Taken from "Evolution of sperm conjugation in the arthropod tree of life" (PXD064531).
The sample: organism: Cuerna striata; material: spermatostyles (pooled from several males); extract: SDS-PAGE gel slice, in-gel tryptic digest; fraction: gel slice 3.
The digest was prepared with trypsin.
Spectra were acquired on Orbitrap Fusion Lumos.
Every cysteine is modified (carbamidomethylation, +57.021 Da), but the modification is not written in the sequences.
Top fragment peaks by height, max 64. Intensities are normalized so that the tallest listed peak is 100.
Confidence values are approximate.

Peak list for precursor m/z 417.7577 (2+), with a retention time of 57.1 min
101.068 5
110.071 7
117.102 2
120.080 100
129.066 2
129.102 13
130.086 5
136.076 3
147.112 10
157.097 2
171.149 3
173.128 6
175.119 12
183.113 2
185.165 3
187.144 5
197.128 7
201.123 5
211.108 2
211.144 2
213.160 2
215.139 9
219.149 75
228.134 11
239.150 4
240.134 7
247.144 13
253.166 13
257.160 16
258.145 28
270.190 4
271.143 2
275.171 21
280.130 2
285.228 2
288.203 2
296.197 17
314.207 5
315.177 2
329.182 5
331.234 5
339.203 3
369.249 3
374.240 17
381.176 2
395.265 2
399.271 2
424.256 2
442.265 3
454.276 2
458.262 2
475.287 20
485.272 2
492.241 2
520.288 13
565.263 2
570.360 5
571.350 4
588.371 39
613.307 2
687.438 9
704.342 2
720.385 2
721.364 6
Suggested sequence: FVLTVQK
Probability: 0.99
Molecular formula: C40H67N9O10; Monoisotopic mass: 833.5011 Da; Share of listed intensity explained: 78%; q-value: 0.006; Protein: Phosphodiesterase (g.20970, A0A1B6F756); Position in protein: 198-204; Order taken from the database: none
Fragment matches: 120.080 [F immonium] | 129.102 [y1-H2O] | 130.086 [y1-NH3] | 147.112 [y1] | 173.128 [internal-TV-CO] | 183.113 [internal-TV-H2O] | 185.165 [internal-VL-CO] | 187.144 [internal-LT-CO] | 197.128 [internal-LT-H2O] | 201.123 [internal-TV] | 213.160 [internal-VL] | 215.139 [internal-LT] | 219.149 [a2] | 228.134 [internal-VQ] | 247.144 [b2] | 257.160 [y2-H2O] | 258.145 [y2-NH3] | 275.171 [y2] | 296.197 [internal-VLT-H2O] | 314.207 [internal-VLT] | 329.182 [internal-TVQ] | 374.240 [y3] | 442.265 [internal-LTVQ] | 458.262 [y4-NH3] | 475.287 [y4] | 570.360 [y5-H2O] | 571.350 [y5-NH3] | 588.371 [y5] | 687.438 [y6]